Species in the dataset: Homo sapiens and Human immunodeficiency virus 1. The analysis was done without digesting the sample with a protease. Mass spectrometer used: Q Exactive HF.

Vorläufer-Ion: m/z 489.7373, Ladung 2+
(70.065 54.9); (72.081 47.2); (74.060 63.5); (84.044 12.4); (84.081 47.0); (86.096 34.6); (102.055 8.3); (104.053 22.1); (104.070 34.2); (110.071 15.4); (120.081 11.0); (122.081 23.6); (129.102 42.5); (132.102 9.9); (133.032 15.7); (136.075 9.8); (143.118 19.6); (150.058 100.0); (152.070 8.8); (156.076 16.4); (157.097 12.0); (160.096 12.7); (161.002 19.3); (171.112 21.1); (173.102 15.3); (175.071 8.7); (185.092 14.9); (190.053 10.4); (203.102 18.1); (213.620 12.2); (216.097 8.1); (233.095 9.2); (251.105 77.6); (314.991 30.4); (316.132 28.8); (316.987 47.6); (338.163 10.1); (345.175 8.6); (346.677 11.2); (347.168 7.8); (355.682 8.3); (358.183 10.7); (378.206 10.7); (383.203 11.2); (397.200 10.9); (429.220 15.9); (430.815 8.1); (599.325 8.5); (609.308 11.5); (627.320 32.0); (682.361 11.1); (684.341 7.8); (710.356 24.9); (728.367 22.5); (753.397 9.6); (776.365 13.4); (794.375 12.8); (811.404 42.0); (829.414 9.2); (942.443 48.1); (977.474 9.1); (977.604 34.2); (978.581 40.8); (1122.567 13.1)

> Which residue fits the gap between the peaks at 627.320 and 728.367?
Observed difference: 101.047. Matching residue: threonine (T). Residue mass: 101.048.

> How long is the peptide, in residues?
It has 9 residues.

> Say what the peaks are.
| m/z | ion |
|---|---|
| 150.06 | y1 +M |
| 251.11 | y2 +T |
| 358.18 | b3 +NSR |
| 429.22 | b4 +A |
| 627.32 | b6 +PT |
| 728.37 | b7 +T |
| 829.41 | b8 +T |
| 233.10 | y2-H2O |
| 609.31 | b6-H2O |
| 710.36 | b7-H2O |
| 355.68 | b7-H2O^2+ |
| 811.40 | b8-H2O |
| 599.33 | a6 |
| 70.07 | Imm-P |
| 74.06 | Imm-T |
| 104.05 | Imm-M |

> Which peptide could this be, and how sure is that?
NSRAPTTTM - 99%

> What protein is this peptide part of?
Centrosomal protein of 290 kDa (CEP290, O15078, Homo sapiens), residues 1715 to 1723.

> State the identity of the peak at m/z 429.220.
m/z 429.220, ion b4, the first 4 residues (NSRA), charge 1+.

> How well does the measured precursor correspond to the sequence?
From the calculated m/z, 489.7373, an error of 0.0 ppm follows.